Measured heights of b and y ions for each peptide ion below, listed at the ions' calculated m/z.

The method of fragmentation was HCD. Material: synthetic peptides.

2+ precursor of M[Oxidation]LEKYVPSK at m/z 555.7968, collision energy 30
147.11 [20.0] = y1+
234.14 [16.0] = y2+
261.13 [21.0] = b2+
331.20 [100.0] = y3+
390.17 [14.0] = b3+
425.74 [2.0] = y7++
430.27 [10.0] = y4+
482.28 [5.0] = y8++
518.26 [4.0] = b4+
593.33 [12.0] = y5+
681.33 [12.0] = b5+
721.42 [16.0] = y6+
780.40 [47.0] = b6+
850.47 [29.0] = y7+
877.45 [1.0] = b7+
963.55 [5.0] = y8+
964.48 [7.0] = b8+

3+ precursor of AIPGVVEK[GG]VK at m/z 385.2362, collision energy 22
147.11 [2.0] = y1+
185.13 [11.0] = b2+
246.18 [3.0] = y2+
485.29 [100.0] = y8++
488.32 [5.0] = y3+
617.36 [6.0] = y4+
716.43 [7.0] = y5+
815.50 [3.0] = y6+
872.52 [6.0] = y7+

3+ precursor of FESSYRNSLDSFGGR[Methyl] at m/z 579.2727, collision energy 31
189.13 [1.0] = y1+
277.12 [14.0] = b2+
303.18 [6.0] = y3+
364.15 [1.0] = b3+
450.25 [4.0] = y4+
537.28 [14.0] = y5+
561.79 [2.0] = y10++
643.32 [5.0] = y11++
652.30 [14.0] = y6+
686.83 [10.0] = y12++
730.35 [100.0] = y13++
765.39 [2.0] = y7+
794.87 [23.0] = y14++
852.42 [1.0] = y8+
966.46 [1.0] = y9+
971.42 [2.0] = b8+

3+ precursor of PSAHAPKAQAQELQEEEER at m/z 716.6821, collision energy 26
175.12 [12.0] = y1+
185.09 [7.0] = b2+
256.13 [14.0] = b3+
304.16 [35.0] = y2+
380.71 [3.0] = b8++
393.19 [35.0] = b4+
410.18 [8.0] = y6++
433.20 [17.0] = y3+
444.74 [20.0] = b9++
464.23 [70.0] = b5+
466.72 [4.0] = y7++
480.26 [36.0] = b10++
544.29 [55.0] = b11++
562.25 [25.0] = y4+
595.27 [9.0] = y9++
608.81 [86.0] = b12++
665.35 [82.0] = b13++
689.37 [8.0] = b7+
691.29 [59.0] = y5+
694.82 [2.0] = y11++
729.38 [52.0] = b14++
760.41 [4.0] = b8+
793.90 [28.0] = b15++
794.38 [28.0] = y13++
819.35 [95.0] = y6+
842.91 [100.0] = y14++
858.42 [14.0] = b16++
878.43 [69.0] = y15++
888.47 [11.0] = b9+
922.94 [24.0] = b17++
932.43 [64.0] = y7+
946.96 [51.0] = y16++
959.51 [10.0] = b10+
982.48 [20.0] = y17++
987.46 [9.0] = b18++
1025.99 [14.0] = y18++
1061.47 [55.0] = y8+
1087.56 [3.0] = b11+
1189.53 [19.0] = y9+
1216.61 [3.0] = b12+
1260.57 [17.0] = y10+

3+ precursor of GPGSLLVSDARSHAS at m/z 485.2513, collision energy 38
106.05 [9.0] = y1+
155.08 [57.0] = b2+
177.09 [13.0] = y2+
212.10 [18.0] = b3+
299.14 [8.0] = b4+
314.15 [7.0] = y3+
314.66 [24.0] = y6++
372.18 [2.0] = y7++
401.18 [5.0] = y4+
412.22 [3.0] = b5+
415.69 [10.0] = y8++
465.23 [15.0] = y9++
521.77 [10.0] = y10++
525.30 [2.0] = b6+
557.28 [5.0] = y5+
578.31 [3.0] = y11++
621.83 [4.0] = y12++
628.32 [71.0] = y6+
650.34 [4.0] = y13++
743.34 [25.0] = y7+
830.38 [100.0] = y8+
929.44 [65.0] = y9+
1042.53 [19.0] = y10+